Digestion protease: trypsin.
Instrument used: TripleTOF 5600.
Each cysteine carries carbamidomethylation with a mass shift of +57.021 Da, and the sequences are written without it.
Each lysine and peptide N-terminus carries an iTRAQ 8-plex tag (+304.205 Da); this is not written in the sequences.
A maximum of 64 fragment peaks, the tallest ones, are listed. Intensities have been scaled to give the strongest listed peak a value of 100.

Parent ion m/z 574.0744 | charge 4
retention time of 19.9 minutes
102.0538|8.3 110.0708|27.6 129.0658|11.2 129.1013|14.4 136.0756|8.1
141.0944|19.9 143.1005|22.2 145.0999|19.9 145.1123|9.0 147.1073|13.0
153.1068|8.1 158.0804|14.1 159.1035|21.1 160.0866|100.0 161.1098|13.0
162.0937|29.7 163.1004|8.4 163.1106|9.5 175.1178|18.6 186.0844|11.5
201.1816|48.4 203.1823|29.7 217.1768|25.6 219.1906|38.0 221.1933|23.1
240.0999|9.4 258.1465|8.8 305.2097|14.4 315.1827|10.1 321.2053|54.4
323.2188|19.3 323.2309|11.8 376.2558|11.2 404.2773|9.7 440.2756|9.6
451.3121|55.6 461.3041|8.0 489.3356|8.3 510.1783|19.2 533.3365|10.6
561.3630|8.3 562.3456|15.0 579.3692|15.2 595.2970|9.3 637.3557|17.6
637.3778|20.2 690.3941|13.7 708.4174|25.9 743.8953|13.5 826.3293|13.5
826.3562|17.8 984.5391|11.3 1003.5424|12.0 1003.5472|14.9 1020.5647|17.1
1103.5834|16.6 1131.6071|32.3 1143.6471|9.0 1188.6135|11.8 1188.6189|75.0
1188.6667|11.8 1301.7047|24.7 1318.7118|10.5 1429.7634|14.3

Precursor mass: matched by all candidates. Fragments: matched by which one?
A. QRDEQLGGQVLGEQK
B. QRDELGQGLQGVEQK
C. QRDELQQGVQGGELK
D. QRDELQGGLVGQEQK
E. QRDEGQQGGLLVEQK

QRDELGQGLQGVEQK, labeled B. Matched b and y ion counts: 5 for A, 9 for B, 2 for C, 6 for D and 4 for E.

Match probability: 0.99
Interpreted peaks:
b8 1188.6189
y1 451.3121
b7 1131.6071
y3 708.4174
b9 1301.7047
y9-NH3^2 637.3557
y2 579.3692
y2-NH3 562.3456
b6 1003.5472
tag ion 305.2097
b10 1429.7634
y3-H2O 690.3941
b11^2 743.8953
imm E 102.0538
y2-H2O 561.3630